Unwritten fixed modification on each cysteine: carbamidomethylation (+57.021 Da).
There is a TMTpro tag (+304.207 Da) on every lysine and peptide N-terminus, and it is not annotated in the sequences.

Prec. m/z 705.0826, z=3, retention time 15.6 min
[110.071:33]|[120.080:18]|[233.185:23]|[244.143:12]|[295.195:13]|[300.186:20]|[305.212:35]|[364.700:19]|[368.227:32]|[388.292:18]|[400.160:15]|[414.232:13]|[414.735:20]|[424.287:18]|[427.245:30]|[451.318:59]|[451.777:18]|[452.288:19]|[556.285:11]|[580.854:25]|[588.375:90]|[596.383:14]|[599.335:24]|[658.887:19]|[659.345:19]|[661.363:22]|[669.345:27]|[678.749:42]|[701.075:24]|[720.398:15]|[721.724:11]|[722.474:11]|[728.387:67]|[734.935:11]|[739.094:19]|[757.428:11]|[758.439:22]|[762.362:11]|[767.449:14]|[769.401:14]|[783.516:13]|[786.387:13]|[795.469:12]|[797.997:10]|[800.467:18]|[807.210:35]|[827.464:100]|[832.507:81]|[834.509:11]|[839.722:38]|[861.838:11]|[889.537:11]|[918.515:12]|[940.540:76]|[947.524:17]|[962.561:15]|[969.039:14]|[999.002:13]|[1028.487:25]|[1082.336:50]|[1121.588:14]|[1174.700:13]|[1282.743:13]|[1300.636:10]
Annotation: {"y1": 451.318, "y2": 588.375, "y3++": 368.227, "y4": 832.507, "y5": 947.524, "b1": 452.288, "b3": 728.387, "b4": 827.464, "b5": 940.540, "a1": 424.287, "Imm-H": 110.071, "Imm-F": 120.080, "intact tag": 305.212}
Sequences that fit: {"FFEVILIDPFHK": 0.99}
Modifications: only the fixed ones
Intensity explained: 41%
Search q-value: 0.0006
Protein match: Large ribosomal subunit protein eL15 (RPL15, P61313)
Position in protein: 129-140
Organism: Homo sapiens
Precursor neutral mass: 2112.226 Da

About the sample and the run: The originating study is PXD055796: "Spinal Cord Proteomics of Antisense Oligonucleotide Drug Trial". Sampled organism(s): Homo sapiens. Sample conditions: run type: fraction series; material: spinal cord tissue; extract: high-pH reversed-phase peptide fraction; fraction: 43. The digestion used trypsin. Data were collected with HCD fragmentation on Orbitrap Astral.